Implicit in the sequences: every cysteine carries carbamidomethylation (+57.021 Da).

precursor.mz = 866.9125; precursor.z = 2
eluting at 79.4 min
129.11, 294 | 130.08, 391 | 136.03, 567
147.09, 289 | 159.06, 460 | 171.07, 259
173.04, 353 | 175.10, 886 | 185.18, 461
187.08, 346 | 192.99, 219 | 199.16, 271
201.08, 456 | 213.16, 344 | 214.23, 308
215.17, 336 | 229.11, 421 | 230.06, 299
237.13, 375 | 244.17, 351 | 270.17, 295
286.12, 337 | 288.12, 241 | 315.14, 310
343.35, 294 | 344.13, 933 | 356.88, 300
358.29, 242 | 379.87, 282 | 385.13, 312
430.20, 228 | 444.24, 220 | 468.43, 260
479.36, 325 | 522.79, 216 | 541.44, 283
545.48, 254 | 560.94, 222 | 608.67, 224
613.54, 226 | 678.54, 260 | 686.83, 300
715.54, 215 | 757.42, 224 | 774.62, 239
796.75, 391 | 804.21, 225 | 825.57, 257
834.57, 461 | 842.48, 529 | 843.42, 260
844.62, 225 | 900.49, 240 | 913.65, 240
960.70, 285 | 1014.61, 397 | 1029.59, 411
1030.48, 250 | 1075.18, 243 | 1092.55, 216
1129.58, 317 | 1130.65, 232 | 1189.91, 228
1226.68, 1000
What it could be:
- VEDYPDTAPAEWLAR | confident, 99%
PTMs: none | Molecular formula: C78H113N19O26 | Theoretical neutral mass: 1731.8104 Da | Bonds covered: 9 of 14 | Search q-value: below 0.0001 | Order not shown by the fragments: V1-E2, P9-E11, W12-A14
Fragment matches: 175.10 is y1+ +R | 545.48 is y4+ +WLA | 842.48 is y7+ +PAE | 913.65 is y8+ +A | 1014.61 is y9+ +T | 1129.58 is y10+ +D | 1226.68 is y11+ +P | 229.11 is b2+ +VE | 344.13 is b3+ +D | 201.08 is a2+ | 136.03 is immonium Y | 159.06 is immonium W | 843.42 is y7+ iso1 | 1130.65 is y10+ iso1

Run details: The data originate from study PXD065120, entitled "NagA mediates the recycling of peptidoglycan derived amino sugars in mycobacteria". The sample was taken from Mycolicibacterium smegmatis. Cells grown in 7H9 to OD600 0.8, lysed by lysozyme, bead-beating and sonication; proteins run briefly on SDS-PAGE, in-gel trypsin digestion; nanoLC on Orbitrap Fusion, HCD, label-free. Sample details: material: whole cells; medium: Middlebrook 7H9; time: mid-exponential phase (OD600 0.8); genotype: wild type. Peptides were produced with trypsin as the protease. Acquired on Orbitrap Fusion. MS2 resolution: low (0.5 m/z tolerance).